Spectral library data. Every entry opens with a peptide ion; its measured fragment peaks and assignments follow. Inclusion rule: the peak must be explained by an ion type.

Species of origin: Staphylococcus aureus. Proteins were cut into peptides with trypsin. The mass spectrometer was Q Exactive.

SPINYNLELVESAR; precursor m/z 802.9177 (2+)
<pre>
1517.789 | 120 "y13"
1420.738 | 222 "y12"
1307.655 | 1000 "y11"
1290.625 | 119 "y11-NH3"
1193.614 | 576 "y10"
1030.549 | 655 "y9"
1013.527 | 80 "y9-NH3"
916.507 | 318 "y8"
914.424 | 44 "b8-NH3"
793.908 | 33 "prec-H2O 2+"
674.378 | 207 "y6"
575.280 | 57 "b5"
561.296 | 110 "y5"
547.287 | 41 "a5"
488.250 | 41 "int(PINY)"
462.231 | 125 "y4"
412.220 | 123 "b4"
395.192 | 56 "b4-NH3"
333.187 | 42 "y3"
298.175 | 56 "b3"
280.165 | 33 "b3-H2O"
278.112 | 37 "int(NY)"
185.092 | 64 "b2"
</pre>
Assignment confidence: 99%

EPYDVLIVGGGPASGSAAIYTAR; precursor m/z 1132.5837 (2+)
<pre>
1660.914 | 89 "y18"
1547.813 | 177 "y17"
1434.733 | 609 "y16"
1335.663 | 1000 "y15"
1317.649 | 38 "y15-H2O"
1278.636 | 238 "y14"
1221.621 | 199 "y13"
1164.599 | 240 "y12"
996.515 | 98 "y10"
929.497 | 62 "b8"
909.476 | 119 "y9"
830.426 | 163 "b7"
812.420 | 79 "b7-H2O"
802.434 | 57 "a7"
717.345 | 314 "b6"
701.389 | 54 "int(PYDVLI)"
699.333 | 269 "b6-H2O"
694.387 | 47 "y6"
689.351 | 75 "a6"
623.350 | 39 "y5"
604.260 | 150 "b5"
588.300 | 145 "int(PYDVL)"
586.250 | 453 "b5-H2O"
576.266 | 42 "a5"
510.266 | 132 "y4"
505.191 | 62 "b4"
487.182 | 441 "b4-H2O"
475.219 | 74 "int(PYDV)"
378.166 | 39 "int(YDV)"
376.151 | 162 "int(PYD)"
279.097 | 85 "int(YD)"
136.075 | 63 "imm Y"
</pre>
Assignment confidence: 99%

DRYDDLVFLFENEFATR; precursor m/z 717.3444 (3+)
<pre>
1284.617 | 36 "b10"
1273.615 | 158 "y10"
1256.599 | 27 "y10-NH3"
1137.553 | 389 "b9"
1126.549 | 240 "y9"
1109.554 | 106 "a9"
1024.469 | 866 "b8"
1013.466 | 945 "y8"
877.403 | 1000 "b7"
866.398 | 571 "y7"
848.386 | 108 "y7-H2O"
778.334 | 607 "b6"
737.355 | 508 "y6"
720.330 | 61 "y6-NH3"
665.250 | 361 "b5"
623.312 | 118 "y5"
605.301 | 40 "y5-H2O"
550.224 | 93 "b4"
494.270 | 295 "y4"
391.160 | 39 "int(FEN)"
347.202 | 130 "y3"
277.117 | 89 "int(FE)"
276.166 | 102 "y2"
261.159 | 72 "int(FL)"
255.107 | 28 "b2-NH3"
249.122 | 55 "int(FE-CO)"
244.092 | 47 "int(EN)"
233.164 | 151 "int(FL-CO)"
226.082 | 34 "int(EN-H2O)"
175.118 | 63 "y1"
120.081 | 578 "imm F"
</pre>
Assignment confidence: 99%

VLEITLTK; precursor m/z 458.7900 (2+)
<pre>
817.501 | 356 "y7"
704.416 | 1000 "y6"
686.406 | 180 "y6-H2O"
575.375 | 288 "y5"
462.291 | 235 "y4"
361.243 | 120 "y3"
344.180 | 112 "int(EIT)"
326.170 | 107 "int(EIT-H2O)"
248.160 | 209 "y2"
243.133 | 117 "int(LE)"
215.138 | 142 "int(IT)"
213.159 | 223 "b2"
185.164 | 589 "a2"
147.112 | 61 "y1"
129.102 | 58 "y1-H2O"
</pre>
Assignment confidence: 99%

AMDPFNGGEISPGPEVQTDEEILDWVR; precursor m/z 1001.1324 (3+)
<pre>
1882.915 | 1000 "y16"
1865.909 | 390 "y16-NH3"
1728.847 | 142 "y14"
1502.743 | 167 "y12"
1403.672 | 445 "y11"
1275.626 | 857 "y10"
1174.574 | 360 "y9"
1119.483 | 520 "b11"
1102.458 | 215 "b11-NH3"
1059.548 | 422 "y8"
1032.448 | 288 "b10"
1015.428 | 137 "b10-NH3"
985.478 | 136 "y17 2+"
976.974 | 232 "y17-NH3 2+"
930.503 | 216 "y7"
919.367 | 266 "b9"
884.929 | 156 "y15-NH3 2+"
801.463 | 439 "y6"
733.299 | 155 "b7"
693.336 | 154 "y11-H2O 2+"
688.377 | 571 "y5"
602.258 | 176 "int(PFNGGE)"
575.294 | 664 "y4"
480.245 | 253 "int(PGPEV)"
460.265 | 522 "y3"
381.176 | 295 "int(PGPE)"
227.103 | 200 "int(PE)"
175.119 | 167 "y1"
</pre>
Assignment confidence: 99%

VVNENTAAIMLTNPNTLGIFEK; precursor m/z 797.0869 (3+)
<pre>
1460.746 | 51 "y13-NH3"
1346.735 | 77 "y12"
1233.645 | 189 "y11"
1132.596 | 222 "y10"
1043.514 | 88 "b10"
1018.554 | 1000 "y9"
1000.541 | 81 "y9-H2O"
921.504 | 85 "y8"
912.477 | 208 "b9"
895.450 | 122 "b9-NH3"
807.459 | 106 "y7"
799.392 | 166 "b8"
782.366 | 110 "b8-NH3"
781.381 | 45 "b8-H2O"
706.410 | 106 "y6"
596.341 | 45 "int(PNTLGI)"
593.327 | 223 "y5"
536.307 | 44 "y4"
423.222 | 176 "y3"
313.149 | 45 "int(TNP)"
244.092 | 49 "int(NE)"
216.097 | 69 "int(NT)"
212.102 | 48 "int(NP)"
199.144 | 70 "b2"
171.149 | 197 "a2"
</pre>
Assignment confidence: 99%